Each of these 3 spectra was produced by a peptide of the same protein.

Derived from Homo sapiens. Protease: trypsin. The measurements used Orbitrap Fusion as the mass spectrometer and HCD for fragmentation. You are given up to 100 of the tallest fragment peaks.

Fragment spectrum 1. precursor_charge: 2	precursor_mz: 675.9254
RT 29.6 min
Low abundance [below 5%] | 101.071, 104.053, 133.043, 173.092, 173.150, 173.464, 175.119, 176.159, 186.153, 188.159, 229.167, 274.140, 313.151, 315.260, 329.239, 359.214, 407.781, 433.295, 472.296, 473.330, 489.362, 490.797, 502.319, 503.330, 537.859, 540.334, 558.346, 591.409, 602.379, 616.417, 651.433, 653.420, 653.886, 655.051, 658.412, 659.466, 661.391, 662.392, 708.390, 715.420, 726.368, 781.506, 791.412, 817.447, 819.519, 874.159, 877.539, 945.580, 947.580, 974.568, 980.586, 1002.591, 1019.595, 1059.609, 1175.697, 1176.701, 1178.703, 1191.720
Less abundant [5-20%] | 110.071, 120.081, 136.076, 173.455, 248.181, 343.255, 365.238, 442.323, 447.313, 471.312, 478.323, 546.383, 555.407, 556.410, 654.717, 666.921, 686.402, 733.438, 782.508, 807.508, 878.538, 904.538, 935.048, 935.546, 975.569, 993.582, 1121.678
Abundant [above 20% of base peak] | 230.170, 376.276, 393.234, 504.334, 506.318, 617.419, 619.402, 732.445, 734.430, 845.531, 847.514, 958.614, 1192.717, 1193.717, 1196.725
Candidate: (+229.16)-YLLDIGAK(+229.16), 99%
Fragment assignments: {"imm(Y)": 136.076, "cleaved tag": 230.170, "a1": 365.238, "y1": 376.276, "b1": 393.234, "y2": 447.313, "a2": 478.323, "y3": 504.334, "b2": 506.318, "a3": 591.409, "y4": 617.419, "b3": 619.402, "precursor-H2O++": 666.921, "y5-NH3": 715.420, "y5": 732.445, "b4": 734.430, "a5": 819.519, "y6": 845.531, "b5": 847.514, "b6": 904.538, "a7": 947.580, "y7": 958.614, "b7": 975.569}

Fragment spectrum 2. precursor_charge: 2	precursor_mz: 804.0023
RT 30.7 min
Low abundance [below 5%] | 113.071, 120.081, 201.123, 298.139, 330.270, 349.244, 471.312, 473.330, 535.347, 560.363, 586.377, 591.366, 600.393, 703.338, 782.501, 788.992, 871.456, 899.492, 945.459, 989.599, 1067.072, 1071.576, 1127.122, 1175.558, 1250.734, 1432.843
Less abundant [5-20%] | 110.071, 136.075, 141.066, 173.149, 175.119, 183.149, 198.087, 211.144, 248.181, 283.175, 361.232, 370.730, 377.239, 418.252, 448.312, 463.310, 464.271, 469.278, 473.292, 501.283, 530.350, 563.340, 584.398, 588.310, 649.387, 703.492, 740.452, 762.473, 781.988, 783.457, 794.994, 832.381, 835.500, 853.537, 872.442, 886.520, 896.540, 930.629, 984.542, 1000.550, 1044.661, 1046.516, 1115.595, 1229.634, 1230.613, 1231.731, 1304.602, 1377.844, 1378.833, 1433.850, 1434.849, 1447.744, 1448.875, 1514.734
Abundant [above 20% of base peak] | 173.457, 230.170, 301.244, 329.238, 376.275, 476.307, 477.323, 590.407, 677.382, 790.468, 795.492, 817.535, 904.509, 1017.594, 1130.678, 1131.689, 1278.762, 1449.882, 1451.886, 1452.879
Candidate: (+229.16)-VFSNINIITK(+229.16), 99%
Fragment assignments: {"imm(F)": 120.081, "cleaved tag": 230.170, "a1": 301.244, "b1": 329.238, "y1": 376.275, "a2": 448.312, "b2": 476.307, "y2": 477.323, "a3": 535.347, "b3": 563.340, "y3": 590.407, "a4": 649.387, "b4": 677.382, "y4": 703.492, "a5": 762.473, "b5": 790.468, "precursor-H2O++": 794.994, "precursor-NH3++": 795.492, "y5": 817.535, "b6": 904.509, "a7": 989.599, "b7": 1017.594, "y7": 1044.661, "b8": 1130.678, "y8": 1131.689, "b9": 1231.731, "y9": 1278.762}

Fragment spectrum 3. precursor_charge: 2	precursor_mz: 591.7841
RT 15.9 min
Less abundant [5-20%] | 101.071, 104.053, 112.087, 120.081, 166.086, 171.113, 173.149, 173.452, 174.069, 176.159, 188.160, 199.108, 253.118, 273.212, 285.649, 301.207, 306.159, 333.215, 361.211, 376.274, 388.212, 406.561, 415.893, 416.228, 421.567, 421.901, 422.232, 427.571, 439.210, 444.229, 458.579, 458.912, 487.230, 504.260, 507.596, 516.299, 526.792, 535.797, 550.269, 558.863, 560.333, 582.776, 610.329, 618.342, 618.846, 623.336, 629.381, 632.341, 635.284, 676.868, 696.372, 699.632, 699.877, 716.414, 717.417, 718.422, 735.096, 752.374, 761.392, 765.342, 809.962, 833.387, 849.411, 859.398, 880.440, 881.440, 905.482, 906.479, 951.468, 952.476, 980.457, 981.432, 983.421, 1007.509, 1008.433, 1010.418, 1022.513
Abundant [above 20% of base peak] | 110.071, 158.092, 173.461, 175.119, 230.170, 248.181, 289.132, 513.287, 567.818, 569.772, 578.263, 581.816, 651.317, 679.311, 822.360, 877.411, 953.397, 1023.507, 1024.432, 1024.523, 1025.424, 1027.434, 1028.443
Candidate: (+229.16)-MGC(+57.02)TPTMR, 99%
Fragment assignments: {"imm(M)": 104.053, "imm(R-NH3)": 112.087, "y1-NH3": 158.092, "y1": 175.119, "cleaved tag": 230.170, "y2-NH3": 289.132, "y2": 306.159, "a1": 333.215, "b1": 361.211, "y4-NH3": 487.230, "y4": 504.260, "a3": 550.269, "b3": 578.263, "precursor-H2O++": 582.776, "a4": 651.317, "b4": 679.311, "y6": 765.342, "y7": 822.360, "a6": 849.411, "b6-H2O": 859.398, "b6": 877.411}

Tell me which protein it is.
Ankyrin repeat and EF-hand domain-containing protein 1 (ANKEF1, Q9NU02).

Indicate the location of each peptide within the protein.
MGCTPTMR (80-87), VFSNINIITK (492-501), YLLDIGAK (609-616).

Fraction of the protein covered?
Of the 776 residues in the protein, the peptides cover 26, or 3%.